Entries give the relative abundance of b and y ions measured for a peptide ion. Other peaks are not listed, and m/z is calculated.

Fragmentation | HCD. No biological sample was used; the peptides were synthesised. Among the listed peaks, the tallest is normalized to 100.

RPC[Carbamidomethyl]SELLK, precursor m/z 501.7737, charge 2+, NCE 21
147.113 77.3 <y1>,
254.161 9.1 <b2>,
260.197 22.7 <y2>,
372.179 9.1 <b6++>,
373.281 22.7 <y3>,
428.721 9.1 <b7++>,
630.266 36.4 <b5>,
743.350 59.1 <b6>,
749.386 4.5 <y6>,
846.439 9.1 <y7>,
856.435 100.0 <b7>

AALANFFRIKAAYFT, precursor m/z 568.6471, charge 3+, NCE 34
120.066 71.0 <y1>,
143.081 100.0 <b2>,
256.166 52.0 <b3>,
267.134 58.0 <y2>,
327.203 7.0 <b4>,
430.197 4.0 <y3>,
441.246 1.0 <b5>,
446.245 5.0 <b8++>,
485.279 6.0 <y8++>,
558.814 9.0 <y9++>,
566.835 10.0 <b10++>,
588.314 2.0 <b6>,
602.353 4.0 <b11++>,
632.348 5.0 <y10++>,
637.872 5.0 <b12++>,
689.369 18.0 <y11++>,
700.366 4.0 <y6>,
724.888 52.0 <y12++>,
781.430 34.0 <y13++>,
813.451 2.0 <y7>,
816.948 11.0 <y14++>,
891.484 4.0 <b8>,
969.552 7.0 <y8>,
1004.568 3.0 <b9>,
1116.620 8.0 <y9>,
1132.663 15.0 <b10>,
1203.700 3.0 <b11>,
1263.688 3.0 <y10>,
1377.731 3.0 <y11>,
1448.769 2.0 <y12>

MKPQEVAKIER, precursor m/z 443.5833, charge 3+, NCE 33
175.119 20.0 <y1>,
260.143 6.0 <b2>,
273.174 2.0 <y4++>,
304.162 7.0 <y2>,
308.692 2.0 <y5++>,
358.227 2.0 <y6++>,
417.246 18.0 <y3>,
422.748 3.0 <y7++>,
486.777 12.0 <y8++>,
535.304 100.0 <y9++>,
545.341 13.0 <y4>,
599.351 12.0 <y10++>,
614.297 2.0 <b5>,
616.378 26.0 <y5>,
713.365 1.0 <b6>,
715.446 21.0 <y6>,
844.489 43.0 <y7>,
972.547 17.0 <y8>,
1069.600 2.0 <y9>

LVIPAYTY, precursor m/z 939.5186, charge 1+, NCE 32
182.081 5.0 <y1>,
213.160 51.0 <b2>,
283.129 25.0 <y2>,
326.244 11.0 <b3>,
423.297 6.0 <b4>,
446.192 24.0 <y3>,
614.282 100.0 <y5>,
727.366 12.0 <y6>

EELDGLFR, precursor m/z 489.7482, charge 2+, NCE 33
175.119 43.0 <y1>,
259.092 19.0 <b2>,
322.187 31.0 <y2>,
435.271 9.0 <y3>,
492.293 98.0 <y4>,
607.320 100.0 <y5>,
720.404 61.0 <y6>,
849.446 5.0 <y7>

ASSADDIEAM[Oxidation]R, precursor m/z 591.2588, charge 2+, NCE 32
159.076 49.0 <b2>,
175.119 13.0 <y1>,
246.108 12.0 <b3>,
317.146 6.0 <b4>,
318.163 2.0 <y5++>,
322.154 9.0 <y2>,
393.191 42.0 <y3>,
432.173 6.0 <b5>,
433.190 3.0 <y7++>,
468.708 1.0 <y8++>,
522.234 100.0 <y4>,
547.199 4.0 <b6>,
555.740 2.0 <y10++>,
635.318 48.0 <y5>,
750.345 53.0 <y6>,
865.372 87.0 <y7>,
936.409 31.0 <y8>,
1023.441 31.0 <y9>,
1110.473 3.0 <y10>

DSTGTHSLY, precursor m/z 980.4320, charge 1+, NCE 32
182.081 2.0 <y1>,
361.135 3.0 <b4>,
462.183 11.0 <b5>,
519.256 61.0 <y4>,
599.242 83.0 <b6>,
620.304 11.0 <y5>,
677.325 9.0 <y6>,
686.274 100.0 <b7>,
778.373 9.0 <y7>,
799.358 43.0 <b8>,
865.405 11.0 <y8>

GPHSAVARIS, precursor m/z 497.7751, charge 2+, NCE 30
110.071 27.0 <imm. H>,
155.081 9.0 <b2>,
292.140 32.0 <b3>,
375.235 4.0 <y3>,
379.172 8.0 <b4>,
388.712 8.0 <b8++>,
420.738 100.0 <y8++>,
445.254 4.0 <b9++>,
446.272 15.0 <y4>,
450.210 5.0 <b5>,
469.264 17.0 <y9++>,
545.341 20.0 <y5>,
549.278 4.0 <b6>,
616.378 37.0 <y6>,
620.315 2.0 <b7>,
703.410 90.0 <y7>,
840.469 36.0 <y8>

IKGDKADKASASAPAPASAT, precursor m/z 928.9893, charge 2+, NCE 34
120.066 5.0 <y1>,
191.103 3.0 <y2>,
242.186 9.0 <b2>,
278.135 6.0 <y3>,
299.208 2.0 <b3>,
349.172 3.0 <y4>,
414.235 9.0 <b4>,
446.225 100.0 <y5>,
517.262 5.0 <y6>,
542.330 9.0 <b5>,
543.301 2.0 <b11++>,
586.817 2.0 <b12++>,
613.367 8.0 <b6>,
614.314 29.0 <y7>,
622.336 10.0 <b13++>,
670.862 10.0 <b14++>,
685.352 6.0 <y8>,
706.381 18.0 <b15++>,
728.394 13.0 <b7>,
754.907 4.0 <b16++>,
790.426 8.0 <b17++>,
833.942 5.0 <b18++>,
856.489 7.0 <b8>,
869.460 7.0 <b19++>,
927.526 9.0 <b9>,
1014.558 8.0 <b10>,
1085.595 12.0 <b11>,
1129.585 2.0 <y13>,
1172.627 11.0 <b12>,
1243.664 46.0 <b13>,
1340.717 5.0 <b14>,
1411.754 42.0 <b15>

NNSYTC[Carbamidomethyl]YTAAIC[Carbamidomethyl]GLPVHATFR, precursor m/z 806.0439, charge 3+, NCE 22
229.093 43.0 <b2>,
316.125 15.0 <b3>,
414.230 5.0 <y7++>,
479.188 3.0 <b4>,
499.283 3.0 <y9++>,
579.298 5.0 <y10++>,
635.840 8.0 <y11++>,
671.358 11.0 <y12++>,
706.877 14.0 <y13++>,
757.401 27.0 <y14++>,
827.452 19.0 <y7>,
838.932 31.0 <y15++>,
918.948 46.0 <y16++>,
969.472 100.0 <y17++>,
1051.003 59.0 <y18++>,
1094.519 81.0 <y19++>,
1157.588 10.0 <y10>

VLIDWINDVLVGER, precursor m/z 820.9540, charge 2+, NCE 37
175.119 29.0 <y1>,
213.160 100.0 <b2>,
304.162 4.0 <y2>,
326.244 3.0 <b3>,
361.183 35.0 <y3>,
441.271 13.0 <b4>,
460.251 21.0 <y4>,
573.336 25.0 <y5>,
627.350 6.0 <b5>,
672.404 64.0 <y6>,
787.431 20.0 <y7>,
901.474 88.0 <y8>,
969.504 1.0 <b8>,
1014.558 60.0 <y9>,
1200.637 41.0 <y10>,
1315.664 48.0 <y11>,
1428.748 18.0 <y12>,
1541.832 1.0 <y13>

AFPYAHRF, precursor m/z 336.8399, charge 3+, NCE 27
166.086 3.0 <y1>,
219.113 9.0 <b2>,
230.127 2.0 <y3++>,
265.645 3.0 <y4++>,
347.177 11.0 <y5++>,
395.703 55.0 <y6++>,
459.246 20.0 <y3>,
469.238 2.0 <y7++>,
530.283 100.0 <y4>,
693.347 100.0 <y5>,
790.399 3.0 <y6>